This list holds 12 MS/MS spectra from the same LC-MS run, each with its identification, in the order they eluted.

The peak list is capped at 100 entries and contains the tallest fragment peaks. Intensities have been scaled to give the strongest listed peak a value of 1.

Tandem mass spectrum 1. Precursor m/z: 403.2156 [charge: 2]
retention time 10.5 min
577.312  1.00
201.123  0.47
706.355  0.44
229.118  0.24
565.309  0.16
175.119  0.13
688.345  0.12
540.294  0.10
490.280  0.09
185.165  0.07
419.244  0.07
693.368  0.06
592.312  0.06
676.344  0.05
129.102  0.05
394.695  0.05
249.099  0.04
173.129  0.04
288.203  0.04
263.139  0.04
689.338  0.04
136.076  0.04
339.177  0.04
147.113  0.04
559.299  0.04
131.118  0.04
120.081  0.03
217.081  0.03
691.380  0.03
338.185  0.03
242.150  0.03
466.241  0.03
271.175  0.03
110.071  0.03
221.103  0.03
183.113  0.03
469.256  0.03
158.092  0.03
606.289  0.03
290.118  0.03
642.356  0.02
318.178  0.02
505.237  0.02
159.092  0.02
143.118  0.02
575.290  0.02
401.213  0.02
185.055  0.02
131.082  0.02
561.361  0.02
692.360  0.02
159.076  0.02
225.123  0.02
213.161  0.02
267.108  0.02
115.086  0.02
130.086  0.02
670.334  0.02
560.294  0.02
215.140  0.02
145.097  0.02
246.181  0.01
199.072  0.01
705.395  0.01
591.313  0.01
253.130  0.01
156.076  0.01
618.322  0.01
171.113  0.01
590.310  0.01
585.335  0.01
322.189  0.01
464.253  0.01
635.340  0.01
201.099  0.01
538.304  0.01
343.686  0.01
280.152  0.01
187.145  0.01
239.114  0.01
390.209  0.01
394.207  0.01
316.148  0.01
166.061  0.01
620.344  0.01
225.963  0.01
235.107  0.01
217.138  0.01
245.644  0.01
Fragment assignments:
y1 +R 175.119
y2 +L 288.203
y3 +M 419.244
y4 +A 490.280
y4++ 245.644
y5 +S 577.312
y6 +E 706.355
b2 +VE 229.118
b3 +S 316.148
y1-NH3 158.092
y2-NH3 271.175
y5-H2O 559.299
y5-H2O++ 280.152
y6-H2O 688.345
a2 201.123
p-H2O++ 394.207
int. SA-CO 131.082
int. SA 159.076
int. ES-H2O 199.072
int. ES 217.081
int. SAM 290.118
Hits:
* VESAMLR (prob. 0.99)
Elemental formula: C33H60N10O11S | Intensity explained: 60% | Neutral mass: 804.417 Da | Order taken from the database: none

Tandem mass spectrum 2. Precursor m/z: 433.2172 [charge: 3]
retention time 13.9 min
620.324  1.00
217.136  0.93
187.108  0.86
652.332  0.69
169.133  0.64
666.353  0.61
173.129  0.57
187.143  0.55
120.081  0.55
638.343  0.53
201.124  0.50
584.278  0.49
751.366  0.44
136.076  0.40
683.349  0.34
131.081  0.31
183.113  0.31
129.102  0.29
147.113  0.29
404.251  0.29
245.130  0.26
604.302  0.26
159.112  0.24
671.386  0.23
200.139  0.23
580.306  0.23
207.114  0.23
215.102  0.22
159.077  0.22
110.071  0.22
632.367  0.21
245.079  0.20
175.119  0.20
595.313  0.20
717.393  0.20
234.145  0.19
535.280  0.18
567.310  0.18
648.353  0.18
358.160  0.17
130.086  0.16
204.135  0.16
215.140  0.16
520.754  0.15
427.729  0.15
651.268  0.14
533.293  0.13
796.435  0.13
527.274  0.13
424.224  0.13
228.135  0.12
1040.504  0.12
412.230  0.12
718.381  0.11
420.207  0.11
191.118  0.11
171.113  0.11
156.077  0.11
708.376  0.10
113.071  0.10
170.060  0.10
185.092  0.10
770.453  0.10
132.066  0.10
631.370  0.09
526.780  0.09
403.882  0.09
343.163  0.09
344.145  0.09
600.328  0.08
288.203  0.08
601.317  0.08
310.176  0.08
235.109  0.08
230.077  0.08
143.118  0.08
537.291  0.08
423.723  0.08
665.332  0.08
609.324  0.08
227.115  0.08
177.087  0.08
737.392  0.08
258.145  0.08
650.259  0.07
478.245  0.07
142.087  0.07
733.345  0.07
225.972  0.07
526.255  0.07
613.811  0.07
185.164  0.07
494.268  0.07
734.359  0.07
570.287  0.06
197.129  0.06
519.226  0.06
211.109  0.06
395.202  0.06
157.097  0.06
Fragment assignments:
y1 +K 147.113
y3 +HQ 412.230
y5 +GD 584.278
y6 +V 683.349
y7 +L 796.435
y9 +DE 1040.504
y9++ 520.754
y10++ +V 570.287
y11++ +S 613.811
b2 +AS 159.077
b3 +V 258.145
y1-H2O 129.102
y1-NH3 130.086
y3-NH3 395.202
y6-H2O 665.332
a2 131.081
imm H 110.071
Hits:
* ASVDELVGDHQK (prob. 0.90)
Elemental formula: C54H88N16O21 | Intensity explained: 16% | Neutral mass: 1296.630 Da | Order taken from the database: D4-E5, G8-D9, H10-Q11

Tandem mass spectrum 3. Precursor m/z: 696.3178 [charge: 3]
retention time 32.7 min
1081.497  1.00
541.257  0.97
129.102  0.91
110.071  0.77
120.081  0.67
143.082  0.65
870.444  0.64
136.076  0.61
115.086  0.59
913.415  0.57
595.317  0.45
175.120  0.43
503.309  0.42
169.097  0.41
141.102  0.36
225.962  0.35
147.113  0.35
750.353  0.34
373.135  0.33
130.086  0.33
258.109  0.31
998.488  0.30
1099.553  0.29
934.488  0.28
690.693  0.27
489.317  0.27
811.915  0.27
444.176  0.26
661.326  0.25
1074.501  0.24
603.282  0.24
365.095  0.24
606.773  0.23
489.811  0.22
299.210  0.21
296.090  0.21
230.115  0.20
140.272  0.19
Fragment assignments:
y1 +K 147.113
y5 595.317
y7 +FQ 870.444
y8 +Q 998.488
y9 +T 1099.553
b2 +AA 143.082
b3 +D 258.109
b4 +D 373.135
b5 +A 444.176
y1-H2O 129.102
y1-NH3 130.086
a2 115.086
a3 230.115
imm F 120.081
Hits:
* AADDAPTMNTTQFQTM(+15.99)ISK (prob. 0.99)
Elemental formula: C86H139N23O33S2 | Intensity explained: 40% | Neutral mass: 2085.932 Da | Order taken from the database: P6-T10, F13-Q14, T15-S18

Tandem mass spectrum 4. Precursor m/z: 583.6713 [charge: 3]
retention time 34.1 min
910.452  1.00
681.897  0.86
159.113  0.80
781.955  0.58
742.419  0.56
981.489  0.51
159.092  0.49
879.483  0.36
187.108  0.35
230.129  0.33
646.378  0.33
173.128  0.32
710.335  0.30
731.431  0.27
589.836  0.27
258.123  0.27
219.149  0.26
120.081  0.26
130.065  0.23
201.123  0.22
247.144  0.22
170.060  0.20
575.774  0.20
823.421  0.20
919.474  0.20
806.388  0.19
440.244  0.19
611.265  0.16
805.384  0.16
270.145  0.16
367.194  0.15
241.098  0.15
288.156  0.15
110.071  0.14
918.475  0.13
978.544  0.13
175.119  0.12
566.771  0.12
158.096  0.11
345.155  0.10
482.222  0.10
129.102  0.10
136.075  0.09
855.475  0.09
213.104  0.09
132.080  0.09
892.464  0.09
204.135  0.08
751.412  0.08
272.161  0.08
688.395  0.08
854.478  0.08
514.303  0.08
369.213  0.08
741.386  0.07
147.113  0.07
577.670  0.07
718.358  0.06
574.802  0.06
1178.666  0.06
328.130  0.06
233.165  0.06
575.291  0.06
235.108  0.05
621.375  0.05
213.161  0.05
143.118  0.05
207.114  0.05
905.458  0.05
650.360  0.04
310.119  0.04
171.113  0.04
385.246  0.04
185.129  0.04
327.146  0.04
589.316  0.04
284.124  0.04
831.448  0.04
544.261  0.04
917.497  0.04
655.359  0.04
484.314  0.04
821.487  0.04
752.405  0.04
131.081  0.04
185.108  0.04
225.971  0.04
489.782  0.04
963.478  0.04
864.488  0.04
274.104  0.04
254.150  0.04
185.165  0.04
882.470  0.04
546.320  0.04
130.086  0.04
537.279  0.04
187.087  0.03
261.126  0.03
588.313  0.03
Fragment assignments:
y1 +R 175.119
y6 742.419
y7 +H 879.483
y7++ 440.244
y8 +V 978.544
y8++ 489.782
y9++ +L 546.320
y10 +S 1178.666
y10++ 589.836
y11++ +L 646.378
y12++ +A 681.897
y13++ +V 731.431
y14++ +T 781.955
b2 +SV 187.108
b3 +T 288.156
b3-H2O 270.145
b4-H2O 369.213
a2 159.113
p-H2O+++ 577.670
int. TVA-H2O 254.150
int. TVA 272.161
int. TVAL 385.246
imm H 110.071
Hits:
* SVTVALSLVHPEVNKR (prob. 0.99)
Elemental formula: C77H133N23O23 | Intensity explained: 38% | Neutral mass: 1747.992 Da | Order taken from the database: S1-V2, P11-K15
Probably mixed in: WASLVEDYGK [z=2] - y1 147.113, y2 204.135, b2 258.123, b3 345.155, y4 482.222, y5 611.265, y6 710.335, y7 823.421, y8 910.452, y9 981.489

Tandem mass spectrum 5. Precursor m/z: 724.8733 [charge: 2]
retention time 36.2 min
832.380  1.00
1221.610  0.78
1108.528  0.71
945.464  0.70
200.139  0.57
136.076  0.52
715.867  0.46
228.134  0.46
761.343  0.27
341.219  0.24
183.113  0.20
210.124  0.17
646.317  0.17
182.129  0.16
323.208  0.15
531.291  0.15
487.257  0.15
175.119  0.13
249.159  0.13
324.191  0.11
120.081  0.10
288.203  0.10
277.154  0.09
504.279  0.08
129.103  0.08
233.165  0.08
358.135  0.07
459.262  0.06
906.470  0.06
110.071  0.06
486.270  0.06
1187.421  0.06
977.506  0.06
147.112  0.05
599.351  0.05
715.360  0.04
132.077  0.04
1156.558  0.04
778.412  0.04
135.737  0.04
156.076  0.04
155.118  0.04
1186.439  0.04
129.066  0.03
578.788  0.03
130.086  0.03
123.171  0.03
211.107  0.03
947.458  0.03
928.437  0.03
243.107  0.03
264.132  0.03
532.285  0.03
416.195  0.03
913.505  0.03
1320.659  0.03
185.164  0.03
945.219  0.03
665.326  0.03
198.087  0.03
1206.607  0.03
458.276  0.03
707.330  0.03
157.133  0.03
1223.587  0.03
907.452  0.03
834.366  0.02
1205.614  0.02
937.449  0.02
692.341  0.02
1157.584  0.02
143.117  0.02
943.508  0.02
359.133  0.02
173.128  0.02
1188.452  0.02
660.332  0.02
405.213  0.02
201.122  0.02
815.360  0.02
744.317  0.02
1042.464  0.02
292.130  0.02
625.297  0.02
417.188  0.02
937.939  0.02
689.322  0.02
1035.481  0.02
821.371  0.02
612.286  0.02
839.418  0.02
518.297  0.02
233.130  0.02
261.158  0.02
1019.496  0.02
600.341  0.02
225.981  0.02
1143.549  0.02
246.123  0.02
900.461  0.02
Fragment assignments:
y1 +R 175.119
y2 +I 288.203
y4 +NE 531.291
y5 +D 646.317
y6 +D 761.343
y7 +A 832.380
y8 +I 945.464
y9 +Y 1108.528
y10 +L 1221.610
b2 +QV 228.134
b3 +L 341.219
b4 +Y 504.279
y6-NH3 744.317
y7-NH3 815.360
y8-NH3 928.437
b2-H2O 210.124
b2-NH3 211.107
b3-H2O 323.208
b3-NH3 324.191
b4-H2O 486.270
b4-NH3 487.257
b5-H2O 599.351
b5-NH3 600.341
a2 200.139
p-H2O++ 715.867
int. LY-CO 249.159
int. LY 277.154
imm Y 136.076
Hits:
* QVLYIADDNEIR (prob. 0.99)
Elemental formula: C63H101N17O22 | Intensity explained: 74% | Neutral mass: 1447.732 Da | Order taken from the database: Q1-V2, N9-E10

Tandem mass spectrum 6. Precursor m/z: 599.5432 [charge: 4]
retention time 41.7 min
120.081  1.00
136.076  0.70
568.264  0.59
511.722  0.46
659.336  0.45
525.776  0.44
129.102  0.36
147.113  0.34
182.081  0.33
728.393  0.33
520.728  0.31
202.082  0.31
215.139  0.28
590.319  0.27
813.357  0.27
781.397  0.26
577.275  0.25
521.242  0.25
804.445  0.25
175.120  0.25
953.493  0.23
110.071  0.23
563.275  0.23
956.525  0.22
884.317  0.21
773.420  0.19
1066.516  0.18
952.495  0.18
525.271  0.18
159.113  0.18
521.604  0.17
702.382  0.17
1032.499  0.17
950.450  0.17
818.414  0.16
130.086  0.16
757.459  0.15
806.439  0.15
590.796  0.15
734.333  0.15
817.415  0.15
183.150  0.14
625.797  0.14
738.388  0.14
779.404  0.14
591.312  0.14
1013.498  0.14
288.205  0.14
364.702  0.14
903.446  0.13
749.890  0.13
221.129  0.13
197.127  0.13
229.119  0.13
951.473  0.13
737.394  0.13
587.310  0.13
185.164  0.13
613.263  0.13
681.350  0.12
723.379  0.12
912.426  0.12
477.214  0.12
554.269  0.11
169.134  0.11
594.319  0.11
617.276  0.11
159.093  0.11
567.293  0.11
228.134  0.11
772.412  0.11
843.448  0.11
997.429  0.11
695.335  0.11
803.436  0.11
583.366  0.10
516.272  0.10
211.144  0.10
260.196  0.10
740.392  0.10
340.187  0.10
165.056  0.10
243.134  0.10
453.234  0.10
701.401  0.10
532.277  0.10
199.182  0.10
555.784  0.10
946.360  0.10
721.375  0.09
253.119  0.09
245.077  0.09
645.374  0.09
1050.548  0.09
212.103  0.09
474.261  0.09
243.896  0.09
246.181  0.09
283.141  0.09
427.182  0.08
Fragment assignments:
y1 +K 147.113
y2 +V 246.181
y5 +VNW 645.374
y8 +EEE 1032.499
y13++ 779.404
b8++ 477.214
b9++ +S 520.728
b10++ +I 577.275
b11++ +P 625.797
y1-H2O 129.102
y1-NH3 130.086
b9-H2O++ 511.722
b10-H2O++ 568.264
imm H 110.071
imm W 159.093
Hits:
* HLM(+15.99)TTHTDSIPIEEEVNWVK (prob. 0.99)
Elemental formula: C105H163N27O35S | Intensity explained: 20% | Neutral mass: 2394.144 Da | Order taken from the database: H1-T7, V16-W18

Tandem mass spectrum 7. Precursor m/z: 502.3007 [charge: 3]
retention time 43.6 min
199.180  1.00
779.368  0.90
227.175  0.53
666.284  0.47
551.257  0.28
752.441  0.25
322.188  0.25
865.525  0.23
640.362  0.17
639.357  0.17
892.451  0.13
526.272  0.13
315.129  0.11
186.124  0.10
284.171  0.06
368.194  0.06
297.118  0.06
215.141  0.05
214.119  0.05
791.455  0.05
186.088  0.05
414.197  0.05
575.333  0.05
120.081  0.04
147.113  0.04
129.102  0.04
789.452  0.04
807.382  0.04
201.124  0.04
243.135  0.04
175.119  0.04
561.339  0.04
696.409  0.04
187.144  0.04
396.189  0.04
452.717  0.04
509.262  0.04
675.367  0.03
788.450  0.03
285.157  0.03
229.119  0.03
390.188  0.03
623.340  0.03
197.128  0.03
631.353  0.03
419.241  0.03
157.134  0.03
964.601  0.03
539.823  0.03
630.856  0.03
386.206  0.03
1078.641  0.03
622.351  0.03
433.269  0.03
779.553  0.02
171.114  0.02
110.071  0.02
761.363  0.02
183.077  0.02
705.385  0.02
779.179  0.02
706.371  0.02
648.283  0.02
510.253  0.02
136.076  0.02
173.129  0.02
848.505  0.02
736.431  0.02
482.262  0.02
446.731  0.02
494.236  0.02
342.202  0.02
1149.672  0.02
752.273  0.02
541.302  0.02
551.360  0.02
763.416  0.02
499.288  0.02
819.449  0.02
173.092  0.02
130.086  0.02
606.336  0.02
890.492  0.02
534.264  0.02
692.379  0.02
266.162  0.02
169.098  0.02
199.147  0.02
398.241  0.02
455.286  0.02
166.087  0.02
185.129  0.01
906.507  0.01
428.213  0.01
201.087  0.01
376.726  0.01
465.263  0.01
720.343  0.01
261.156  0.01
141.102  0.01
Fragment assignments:
y1 +K 147.113
y2 +H 284.171
y4 +NQ 526.272
y5 +I 639.357
y6 +L 752.441
y6++ 376.726
y7 +L 865.525
y7++ 433.269
y8 +V 964.601
y9 +N 1078.641
y9++ 539.823
y10 +A 1149.672
y10++ 575.333
y12++ +LE 696.409
b2 +LL 227.175
b5 +EAN 541.302
b6 +V 640.362
y1-H2O 129.102
y1-NH3 130.086
y2-H2O 266.162
y7-NH3 848.505
y11-H2O++ 630.856
y11-NH3++ 631.353
b6-H2O 622.351
b6-NH3 623.340
b7-NH3 736.431
a2 199.180
int. EA-CO 173.092
int. EA-H2O 183.077
int. AN 186.088
int. NV-CO 186.124
int. EA 201.087
int. NV 214.119
int. LE-CO 215.141
int. LE 243.135
int. ANV 285.157
int. EAN-H2O 297.118
int. EAN 315.129
int. ANVL 398.241
int. EANV 414.197
int. LEAN 428.213
imm H 110.071
Hits:
* LLEANVLLINQHK (prob. 0.99)
Elemental formula: C68H117N19O19 | Intensity explained: 52% | Neutral mass: 1503.880 Da | Order taken from the database: N10-Q11
Probably mixed in: LLLDGGDFR [z=2] - y1 175.119, y2 322.188, b4 455.286, y4 494.236, y5 551.257, y6 666.284, y7 779.368, y8 892.451

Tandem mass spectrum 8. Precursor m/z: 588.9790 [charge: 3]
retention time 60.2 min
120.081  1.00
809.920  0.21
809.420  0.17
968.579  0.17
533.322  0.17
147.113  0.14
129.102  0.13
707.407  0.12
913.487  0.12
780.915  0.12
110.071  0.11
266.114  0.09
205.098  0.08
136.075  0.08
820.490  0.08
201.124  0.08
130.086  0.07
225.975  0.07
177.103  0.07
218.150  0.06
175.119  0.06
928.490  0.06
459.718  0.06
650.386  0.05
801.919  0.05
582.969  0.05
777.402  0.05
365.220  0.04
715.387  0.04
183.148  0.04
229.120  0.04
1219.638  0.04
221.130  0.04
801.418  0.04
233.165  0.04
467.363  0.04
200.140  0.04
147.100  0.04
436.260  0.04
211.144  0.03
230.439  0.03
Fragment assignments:
y1 +K 147.113
y2 +A 218.150
y3 +F 365.220
y4 +A 436.260
y6 +TL 650.386
y7 +G 707.407
y8 +L 820.490
y11 +DHF 1219.638
y14++ +NQV 780.915
y15++ +G 809.420
b2 +FG 205.098
b15++ 809.920
y1-H2O 129.102
y1-NH3 130.086
y2-H2O 200.140
y2-NH3 201.124
y13-NH3++ 715.387
a2 177.103
p-H2O+++ 582.969
imm H 110.071
imm F 120.081
Hits:
* FGNQVDHFLGTLAFAK (prob. 0.90)
Elemental formula: C83H121N21O22 | Intensity explained: 67% | Neutral mass: 1763.915 Da | Order taken from the database: N3-V5, D6-F8, T11-L12

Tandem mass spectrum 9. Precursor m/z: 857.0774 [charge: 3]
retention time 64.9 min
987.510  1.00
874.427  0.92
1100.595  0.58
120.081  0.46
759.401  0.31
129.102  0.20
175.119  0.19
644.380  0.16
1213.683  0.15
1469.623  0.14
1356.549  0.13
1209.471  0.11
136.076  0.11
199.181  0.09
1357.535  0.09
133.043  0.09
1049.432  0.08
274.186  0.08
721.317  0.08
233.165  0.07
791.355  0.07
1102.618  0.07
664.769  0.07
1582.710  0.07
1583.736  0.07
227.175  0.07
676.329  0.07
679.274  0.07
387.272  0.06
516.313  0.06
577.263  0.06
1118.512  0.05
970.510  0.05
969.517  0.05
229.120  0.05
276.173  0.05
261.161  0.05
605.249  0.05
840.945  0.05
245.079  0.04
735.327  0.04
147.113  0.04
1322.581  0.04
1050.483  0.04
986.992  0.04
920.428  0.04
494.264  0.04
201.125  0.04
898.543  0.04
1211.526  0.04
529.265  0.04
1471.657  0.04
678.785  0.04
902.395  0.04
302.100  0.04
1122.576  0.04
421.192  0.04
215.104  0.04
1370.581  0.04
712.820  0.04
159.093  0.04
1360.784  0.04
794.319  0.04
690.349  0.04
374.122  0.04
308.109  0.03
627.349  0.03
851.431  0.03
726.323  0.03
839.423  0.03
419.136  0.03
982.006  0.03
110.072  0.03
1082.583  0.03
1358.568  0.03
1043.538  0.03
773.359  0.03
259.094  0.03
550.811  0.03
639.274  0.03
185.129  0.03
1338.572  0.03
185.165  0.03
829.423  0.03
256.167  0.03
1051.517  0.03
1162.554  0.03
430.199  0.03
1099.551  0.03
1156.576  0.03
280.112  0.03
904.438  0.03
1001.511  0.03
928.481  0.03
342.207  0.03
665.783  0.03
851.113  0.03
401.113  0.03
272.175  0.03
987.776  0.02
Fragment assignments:
y1 +R 175.119
y2 +V 274.186
y3 +L 387.272
y4 +E 516.313
y5 +Q 644.380
y6 +D 759.401
y7 +D 874.427
y8 +L 987.510
y8++ 494.264
y9 +L 1100.595
y9++ 550.811
y10 +L 1213.683
b2 +FK 276.173
b5 +DGE 577.263
b6 +V 676.329
b7 +D 791.355
b9 +EE 1049.432
b10 +C(+57.02) 1209.471
b10++ 605.249
b11 +F 1356.549
b11++ 678.785
b12 +L 1469.623
b12++ 735.327
b13 +L 1582.710
y5-NH3 627.349
y8-H2O 969.517
y9-H2O 1082.583
b7-H2O 773.359
b8-H2O 902.395
b12-H2O++ 726.323
int. LL-CO 199.181
int. EV-CO 201.125
int. VD 215.104
int. LL 227.175
int. EV 229.120
int. FL-CO 233.165
int. DE 245.079
int. EE 259.094
int. FL 261.161
int. C(+57.02)F-CO 280.112
int. DGE 302.100
int. C(+57.02)F 308.109
int. DEE 374.122
int. C(+57.02)FL 421.192
imm F 120.081
imm C(cam) 133.043
Hits:
* FKDGEVDEEC(+57.02)FLLLDDQELVR (prob. 0.99)
Elemental formula: C112H173N27O40S | Intensity explained: 72% | Neutral mass: 2568.210 Da | Order taken from the database: F1-K2, D3-E5

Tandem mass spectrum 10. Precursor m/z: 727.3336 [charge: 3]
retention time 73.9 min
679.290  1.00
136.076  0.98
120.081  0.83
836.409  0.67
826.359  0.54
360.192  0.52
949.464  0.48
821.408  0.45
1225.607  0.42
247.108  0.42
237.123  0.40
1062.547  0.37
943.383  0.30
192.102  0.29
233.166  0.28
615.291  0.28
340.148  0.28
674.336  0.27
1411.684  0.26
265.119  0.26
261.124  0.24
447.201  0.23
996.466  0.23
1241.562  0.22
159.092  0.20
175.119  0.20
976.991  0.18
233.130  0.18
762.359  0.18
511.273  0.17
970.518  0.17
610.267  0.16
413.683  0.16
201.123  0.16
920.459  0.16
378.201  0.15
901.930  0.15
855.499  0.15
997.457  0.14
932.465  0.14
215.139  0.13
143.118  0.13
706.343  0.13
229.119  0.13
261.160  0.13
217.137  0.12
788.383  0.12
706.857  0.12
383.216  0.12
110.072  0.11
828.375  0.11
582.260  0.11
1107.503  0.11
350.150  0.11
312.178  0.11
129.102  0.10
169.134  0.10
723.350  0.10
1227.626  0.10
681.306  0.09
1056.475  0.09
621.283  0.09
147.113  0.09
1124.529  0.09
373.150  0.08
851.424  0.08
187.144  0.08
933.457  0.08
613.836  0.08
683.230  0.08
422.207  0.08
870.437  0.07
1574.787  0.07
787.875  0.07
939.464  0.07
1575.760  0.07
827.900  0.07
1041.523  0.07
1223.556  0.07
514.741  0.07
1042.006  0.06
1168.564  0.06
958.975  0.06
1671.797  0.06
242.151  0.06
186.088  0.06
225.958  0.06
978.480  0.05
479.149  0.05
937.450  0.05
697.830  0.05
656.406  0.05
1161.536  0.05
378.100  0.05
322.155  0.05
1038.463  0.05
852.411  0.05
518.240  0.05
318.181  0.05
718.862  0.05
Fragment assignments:
y1 +K 147.113
y3 +M(+15.99)Q 422.207
y5 +PC(+57.02) 679.290
y5++ 340.148
y6 +F 826.359
y6++ 413.683
y8 +GI 996.466
y9 +Q 1124.529
b2 +LF 261.160
b3 +G 318.181
b8 943.383
b9 +I 1056.475
b11 +QG 1241.562
y1-H2O 129.102
y4-CH4SO 518.240
y5-CH4SO 615.291
y6-CH4SO 762.359
y8-CH4SO 932.465
y9-NH3 1107.503
b9-H2O 1038.463
b11-H2O 1223.556
a2 233.166
int. DM(+15.99)D 378.100
int. TDM(+15.99)D 479.149
imm F 120.081
Hits:
* LFGFTDM(+15.99)DIQGIFPC(+57.02)M(+15.99)QK (prob. 0.99)
Elemental formula: C97H146N22O29S3 | Intensity explained: 31% | Neutral mass: 2178.979 Da | Order taken from the database: L1-F2, F4-D8, P14-C15, M16-Q17
Probably mixed in: YTLMPYWYLQFYQAHR [z=3] - y1 175.119, b2 265.119, y2 312.178, b3 378.201, y3 383.216, y4 511.273, y5 674.336, y6 821.408, y7 949.464, y8 1062.547, y9 1225.607, y10 1411.684

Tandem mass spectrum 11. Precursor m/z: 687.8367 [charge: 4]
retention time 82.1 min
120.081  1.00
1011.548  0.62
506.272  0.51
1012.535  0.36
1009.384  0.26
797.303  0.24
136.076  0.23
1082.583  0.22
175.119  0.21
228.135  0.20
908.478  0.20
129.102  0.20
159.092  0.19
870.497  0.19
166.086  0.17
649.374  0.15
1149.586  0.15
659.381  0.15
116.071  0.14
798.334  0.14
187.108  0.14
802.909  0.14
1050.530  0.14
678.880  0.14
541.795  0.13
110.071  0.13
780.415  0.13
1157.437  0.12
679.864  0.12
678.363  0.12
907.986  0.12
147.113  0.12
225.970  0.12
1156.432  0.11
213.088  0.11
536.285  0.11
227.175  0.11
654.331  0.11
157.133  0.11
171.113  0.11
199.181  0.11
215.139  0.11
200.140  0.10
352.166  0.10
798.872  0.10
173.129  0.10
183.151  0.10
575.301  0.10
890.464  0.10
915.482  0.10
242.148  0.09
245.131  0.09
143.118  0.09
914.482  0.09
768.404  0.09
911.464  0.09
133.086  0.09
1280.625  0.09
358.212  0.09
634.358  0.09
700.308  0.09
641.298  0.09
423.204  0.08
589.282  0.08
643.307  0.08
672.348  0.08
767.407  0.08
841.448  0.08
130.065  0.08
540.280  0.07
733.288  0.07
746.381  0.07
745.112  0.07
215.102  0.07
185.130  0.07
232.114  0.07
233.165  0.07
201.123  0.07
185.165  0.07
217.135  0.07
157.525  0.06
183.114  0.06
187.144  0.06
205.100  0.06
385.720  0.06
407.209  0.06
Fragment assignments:
y1 +R 175.119
y4 +DIH 540.280
y5 +N 654.331
y6 +I 767.407
y7 +F 914.482
y8 +P 1011.548
y8++ 506.272
y9 +A 1082.583
y9++ 541.795
y15++ 870.497
b7 797.303
b9 +PD 1009.384
b10 +F 1156.432
int. PFI 358.212
imm H 110.071
imm F 120.081
imm Y 136.076
y7 13C 915.482
b10 13C 1157.437
Hits:
* M(+15.99)PNM(+15.99)GYAPDFVQVALAPFINDIHR (prob. 0.90)
Elemental formula: C124H186N32O35S2 | Intensity explained: 38% | Neutral mass: 2747.318 Da | Order taken from the database: M1-A7, P8-D9, V11-L15, D21-H23
Probably mixed in: DVIQNHLTEVMMLLTM(+15.99)R [z=3] - b2 215.102, y3 423.204, y4 536.285, y5 649.374, y6 780.415, b9 1050.530, b10 1149.586, b11 1280.625

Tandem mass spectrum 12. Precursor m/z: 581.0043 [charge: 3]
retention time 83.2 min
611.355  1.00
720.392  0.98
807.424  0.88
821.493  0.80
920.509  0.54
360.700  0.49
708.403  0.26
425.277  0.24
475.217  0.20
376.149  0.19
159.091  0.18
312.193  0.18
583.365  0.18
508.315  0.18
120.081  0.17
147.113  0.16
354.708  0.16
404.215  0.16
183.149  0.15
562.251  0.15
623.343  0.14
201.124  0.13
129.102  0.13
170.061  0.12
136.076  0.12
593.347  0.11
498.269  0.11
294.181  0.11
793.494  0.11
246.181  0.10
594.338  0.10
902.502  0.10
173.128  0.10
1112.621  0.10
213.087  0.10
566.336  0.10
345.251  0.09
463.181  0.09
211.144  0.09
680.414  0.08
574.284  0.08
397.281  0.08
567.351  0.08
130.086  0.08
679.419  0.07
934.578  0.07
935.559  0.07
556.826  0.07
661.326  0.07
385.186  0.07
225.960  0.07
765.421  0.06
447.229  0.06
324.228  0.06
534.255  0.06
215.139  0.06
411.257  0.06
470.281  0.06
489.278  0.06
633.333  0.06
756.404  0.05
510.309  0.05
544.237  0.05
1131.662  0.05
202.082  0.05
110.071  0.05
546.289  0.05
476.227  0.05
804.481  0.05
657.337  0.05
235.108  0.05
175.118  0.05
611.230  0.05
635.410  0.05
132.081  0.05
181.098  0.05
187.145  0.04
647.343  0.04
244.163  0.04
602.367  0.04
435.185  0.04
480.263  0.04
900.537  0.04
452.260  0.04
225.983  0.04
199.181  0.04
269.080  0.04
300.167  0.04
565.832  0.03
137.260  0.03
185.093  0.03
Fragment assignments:
y1 +K 147.113
y2 +V 246.181
y3 +V 345.251
y3++ 173.128
y4 +Y 508.315
y5 +D 623.343
y6 +P 720.392
y6++ 360.700
y7 +S 807.424
y7++ 404.215
y8 +L 920.509
y10++ +PI 565.832
b3 +WPT 385.186
b4 +L 498.269
b5 +L 611.355
b6 +P 708.403
b7 +I 821.493
b8 +L 934.578
y1-H2O 129.102
y1-NH3 130.086
y8-H2O 902.502
y10-H2O++ 556.826
b4-H2O 480.263
b5-H2O 593.347
a5 583.365
a6 680.414
a7 793.494
int. LP-CO 183.149
int. SP 185.093
int. TL-CO 187.145
int. LS 201.124
int. LP 211.144
int. PD 213.087
int. TL 215.139
int. PTL-H2O 294.181
int. PTL 312.193
int. LLP 324.228
int. PDY 376.149
int. PTLL 425.277
int. SPDY 463.181
int. PDYV 475.217
int. PDYVV 574.284
int. PTLLPI 635.410
imm Y 136.076
imm W 159.091
Hits:
* WPTLLPILSPDYVVK (prob. 0.98)
Elemental formula: C86H133N17O21 | Intensity explained: 76% | Neutral mass: 1739.991 Da | Order taken from the database: W1-T3

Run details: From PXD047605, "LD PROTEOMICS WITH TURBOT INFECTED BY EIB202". The specimen is from Scophthalmus maximus. Turbot were injected intraperitoneally with PBS, live Edwardsiella piscicida EIB202, or inactivated EIB202 to test how immune stimulation changes the liver lipid droplet proteome. Liver lipid droplets were isolated 48 hours after injection and analysed by label-free quantitative proteomics. Experimental condition: material: liver lipid droplets; time: 48 hours post-injection; treatment: PBS injection (control). The sample was digested using trypsin. Data were collected with HCD fragmentation on Q Exactive HF.